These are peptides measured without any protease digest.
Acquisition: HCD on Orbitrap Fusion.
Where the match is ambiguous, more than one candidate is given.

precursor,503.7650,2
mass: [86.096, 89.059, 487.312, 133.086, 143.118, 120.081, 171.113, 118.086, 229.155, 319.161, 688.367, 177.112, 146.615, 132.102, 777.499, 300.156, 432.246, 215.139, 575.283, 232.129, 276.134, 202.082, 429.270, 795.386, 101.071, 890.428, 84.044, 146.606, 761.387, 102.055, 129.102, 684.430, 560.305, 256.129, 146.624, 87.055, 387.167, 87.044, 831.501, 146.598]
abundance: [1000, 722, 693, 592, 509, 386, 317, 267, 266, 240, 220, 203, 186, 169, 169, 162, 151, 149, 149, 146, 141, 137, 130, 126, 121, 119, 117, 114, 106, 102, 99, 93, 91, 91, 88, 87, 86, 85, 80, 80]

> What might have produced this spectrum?
GLEFQISNV - 0.99

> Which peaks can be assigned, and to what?
84.04 = immonium E-H2O; 86.10 = immonium L/I; 87.06 = immonium N; 101.07 = immonium Q; 102.06 = immonium E; 118.09 = y1; 120.08 = immonium F; 143.12 = a2; 171.11 = b2; 202.08 = internal SN; 232.13 = y2; 276.13 = internal FQ; 300.16 = b3; 319.16 = y3; 432.25 = y4; 560.31 = y5; 575.28 = b5; 688.37 = b6

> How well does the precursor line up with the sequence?
m/z calculated: 503.7638. Resulting error: +2.3 ppm.